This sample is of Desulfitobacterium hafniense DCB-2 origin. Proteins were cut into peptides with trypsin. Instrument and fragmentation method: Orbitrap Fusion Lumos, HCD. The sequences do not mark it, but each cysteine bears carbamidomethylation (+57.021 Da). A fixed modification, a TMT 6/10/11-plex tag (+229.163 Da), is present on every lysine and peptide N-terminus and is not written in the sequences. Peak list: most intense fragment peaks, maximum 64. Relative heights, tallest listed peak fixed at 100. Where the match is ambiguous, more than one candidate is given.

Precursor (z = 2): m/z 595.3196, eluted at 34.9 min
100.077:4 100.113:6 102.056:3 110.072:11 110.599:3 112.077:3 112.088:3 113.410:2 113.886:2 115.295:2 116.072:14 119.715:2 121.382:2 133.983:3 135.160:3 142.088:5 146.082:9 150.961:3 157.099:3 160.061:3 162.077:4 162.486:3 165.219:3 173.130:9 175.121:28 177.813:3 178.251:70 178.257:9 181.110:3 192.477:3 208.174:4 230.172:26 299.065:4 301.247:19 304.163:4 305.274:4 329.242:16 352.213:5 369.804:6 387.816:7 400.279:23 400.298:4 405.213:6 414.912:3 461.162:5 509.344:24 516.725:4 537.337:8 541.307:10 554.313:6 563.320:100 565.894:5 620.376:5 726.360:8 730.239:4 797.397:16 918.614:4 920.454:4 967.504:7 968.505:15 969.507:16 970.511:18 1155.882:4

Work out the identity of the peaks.
- y1 +R, 175.121
- y2 +E, 304.163
- y3 +T, 405.213
- b1 +V, 329.242
- b2 +A, 400.279
- b3 +H, 537.337
- y6-CH4SO, 726.360
- y7-CH4SO, 797.397
- b4-CH4SO, 620.376
- a1, 301.247
- a3, 509.344
- prec-CH4SO++, 563.320
- imm. E, 102.056
- imm. H, 110.072
- imm. R-NH3, 112.088
- whole tag, 230.172

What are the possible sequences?
VAHM[Oxidation]TTER - 99%

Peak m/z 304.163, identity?
The ion at m/z 304.163 is y2, corresponding to the last 2 residues (ER), charge 1+.

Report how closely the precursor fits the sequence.
Referenced to the computed m/z of 595.3135, the error is +10.3 ppm.